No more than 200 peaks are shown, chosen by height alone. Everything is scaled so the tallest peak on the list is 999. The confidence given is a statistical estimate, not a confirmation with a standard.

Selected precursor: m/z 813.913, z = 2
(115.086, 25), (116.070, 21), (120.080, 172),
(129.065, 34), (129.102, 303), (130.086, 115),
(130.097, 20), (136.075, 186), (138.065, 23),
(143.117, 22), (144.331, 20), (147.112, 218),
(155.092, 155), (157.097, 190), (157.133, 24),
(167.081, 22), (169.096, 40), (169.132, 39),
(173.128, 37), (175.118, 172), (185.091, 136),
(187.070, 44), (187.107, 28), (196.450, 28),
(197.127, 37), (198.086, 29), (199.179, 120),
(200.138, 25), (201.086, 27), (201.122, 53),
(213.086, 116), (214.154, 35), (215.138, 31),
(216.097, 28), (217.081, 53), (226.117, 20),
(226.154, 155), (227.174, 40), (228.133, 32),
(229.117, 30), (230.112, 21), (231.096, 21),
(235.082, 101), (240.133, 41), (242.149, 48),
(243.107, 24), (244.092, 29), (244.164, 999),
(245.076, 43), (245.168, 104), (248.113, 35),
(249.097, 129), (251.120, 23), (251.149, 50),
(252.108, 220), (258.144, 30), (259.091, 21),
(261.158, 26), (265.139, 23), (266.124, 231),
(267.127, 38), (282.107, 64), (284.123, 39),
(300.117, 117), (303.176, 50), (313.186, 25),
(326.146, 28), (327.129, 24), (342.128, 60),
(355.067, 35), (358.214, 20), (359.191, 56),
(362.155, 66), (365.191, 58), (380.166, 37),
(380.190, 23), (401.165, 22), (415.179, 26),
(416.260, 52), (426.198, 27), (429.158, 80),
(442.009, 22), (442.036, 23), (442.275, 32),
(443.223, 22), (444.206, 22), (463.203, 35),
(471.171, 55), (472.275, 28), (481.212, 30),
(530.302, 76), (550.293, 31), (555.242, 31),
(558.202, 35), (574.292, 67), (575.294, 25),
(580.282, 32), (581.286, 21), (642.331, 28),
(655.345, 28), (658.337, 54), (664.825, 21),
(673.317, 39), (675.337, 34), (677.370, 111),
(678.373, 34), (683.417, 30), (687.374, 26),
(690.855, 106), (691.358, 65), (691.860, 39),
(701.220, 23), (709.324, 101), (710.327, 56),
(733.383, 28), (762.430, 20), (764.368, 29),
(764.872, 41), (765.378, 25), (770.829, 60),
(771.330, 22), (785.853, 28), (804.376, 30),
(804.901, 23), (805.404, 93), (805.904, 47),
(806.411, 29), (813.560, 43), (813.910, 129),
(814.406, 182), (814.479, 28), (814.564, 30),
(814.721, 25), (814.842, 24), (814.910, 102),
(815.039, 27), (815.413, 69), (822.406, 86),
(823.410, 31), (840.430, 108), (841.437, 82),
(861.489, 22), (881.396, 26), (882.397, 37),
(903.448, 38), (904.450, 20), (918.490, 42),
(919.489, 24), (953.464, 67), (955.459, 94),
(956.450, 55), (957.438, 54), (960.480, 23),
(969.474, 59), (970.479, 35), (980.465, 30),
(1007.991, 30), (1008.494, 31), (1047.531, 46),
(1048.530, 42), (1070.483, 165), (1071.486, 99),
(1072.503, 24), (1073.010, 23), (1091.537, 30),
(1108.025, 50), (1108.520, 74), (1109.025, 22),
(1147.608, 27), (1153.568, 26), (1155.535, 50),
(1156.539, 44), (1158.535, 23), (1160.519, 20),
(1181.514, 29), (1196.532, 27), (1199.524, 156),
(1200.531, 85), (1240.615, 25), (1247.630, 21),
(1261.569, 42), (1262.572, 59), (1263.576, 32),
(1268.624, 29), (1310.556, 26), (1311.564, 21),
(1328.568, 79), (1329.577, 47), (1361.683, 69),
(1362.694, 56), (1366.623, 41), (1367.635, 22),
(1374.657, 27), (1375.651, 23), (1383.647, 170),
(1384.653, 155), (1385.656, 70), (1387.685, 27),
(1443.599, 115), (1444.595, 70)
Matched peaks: 147.112 (y1); 244.164 (y2); 359.191 (y3); 472.275 (y4); 658.337 (y6); 805.404 (y7); 918.490 (y8); 1047.531 (y9); 1361.683 (y12); 266.124 (b2); 380.166 (b3); 481.212 (b4); 580.282 (b5); 709.324 (b6); 822.406 (b7); 969.474 (b8); 1155.535 (b10); 1268.624 (b11); 1383.647 (b12); 129.102 (y1-18); 130.086 (y1-17); 226.154 (y2-18); 248.113 (b2-18); 249.097 (b2-17); 362.155 (b3-18); 463.203 (b4-18); 1366.623 (b12-17); 804.901 (prec-18(2+)); 813.910 (prec(2+)); 415.179 (int(GEID)); 443.223 (int(QNTV)); 444.206 (int(NTVE)); 120.080 (F immonium); 245.168 (y2 13C); 267.127 (b2 13C); 581.286 (b5 13C); 710.327 (b6 13C); 806.411 (y7 13C); 814.406 (prec(2+) 13C); 823.410 (b7 13C); 919.489 (y8 13C); 970.479 (b8 13C); 1048.530 (y9 13C); 1156.539 (b10 13C); 1362.694 (y12 13C); 1367.635 (b12-17 13C); 1384.653 (b12 13C); 1385.656 (b12 13C2)
Candidates: {"HQNTVELFGEIDPK": 0.99}
Mods: none
Formula: C72H111N19O24
Monoisotopic mass: 1625.8049 Da
Share of listed intensity explained: 39%
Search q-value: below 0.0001
Taxon: Sparus aurata
Measured neutral mass: 1625.811 Da
Residues whose order the peaks leave open: H1-Q2, G9-E10

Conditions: This one is from Sparus aurata. Sample details: material: skin mucus; treatment: hypoxia. Proteolytic enzyme: trypsin. Recorded on Q Exactive.